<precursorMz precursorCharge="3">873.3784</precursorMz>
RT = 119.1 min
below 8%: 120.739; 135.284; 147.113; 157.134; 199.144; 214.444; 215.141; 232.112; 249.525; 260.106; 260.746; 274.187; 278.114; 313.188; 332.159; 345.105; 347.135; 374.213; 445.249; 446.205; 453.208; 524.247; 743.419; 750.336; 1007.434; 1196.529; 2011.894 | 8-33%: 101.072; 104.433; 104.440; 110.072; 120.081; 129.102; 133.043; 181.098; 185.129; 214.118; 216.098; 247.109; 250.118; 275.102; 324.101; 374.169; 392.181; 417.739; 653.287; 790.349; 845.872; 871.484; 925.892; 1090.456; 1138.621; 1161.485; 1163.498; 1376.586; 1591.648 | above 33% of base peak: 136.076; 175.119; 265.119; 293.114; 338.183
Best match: EYVVNYC(+57.02)VSQSQAGQDHEADYR [0.99]
PTMs: carbamidomethylation on C7
Elemental formula: C110H160N32O41S
Calculated monoisotopic mass: 2617.1139 Da
Mass error: -0.2 ppm
Matched intensity: 71%
Taxon: Bordetella bronchiseptica
Neutral mass: 2617.113 Da
Order not fixed by the main ion series: E1-Y2, V4-N5, V8-Q10, S11-Q12, G14-D16
Identified fragments: imm Q at 101.072; imm H at 110.072; imm C(cam) at 133.043; imm Y at 136.076; y1 at 175.119; internal-VV at 199.144; internal-VN at 214.118; internal-SQ at 216.098; internal-C(+57.02)V-CO at 232.112; internal-NY-CO at 250.118; internal-C(+57.02)V at 260.106; a2 at 265.119; b2-H2O at 275.102; internal-NY at 278.114; b2 at 293.114; internal-VVN at 313.188; internal-YC(+57.02) at 324.101; y2 at 338.183; b3-H2O at 374.169; b3 at 392.181; y3 at 453.208; y4 at 524.247; y5 at 653.287; b6-H2O at 750.336; y6 at 790.349; y15^2 at 845.872; y16^2 at 925.892; y17^2 at 1007.434; y9 at 1090.456; y10 at 1161.485; y20^2 at 1163.498; y12 at 1376.586

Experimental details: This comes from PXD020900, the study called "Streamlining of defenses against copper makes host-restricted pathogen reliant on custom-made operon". The sample originates from Bordetella bronchiseptica. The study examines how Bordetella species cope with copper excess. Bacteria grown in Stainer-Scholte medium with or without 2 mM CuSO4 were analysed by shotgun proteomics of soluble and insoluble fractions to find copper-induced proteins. Sample conditions: material: cells; medium: Stainer-Scholte medium. The peptides result from digestion with trypsin. Spectra were acquired on Q Exactive.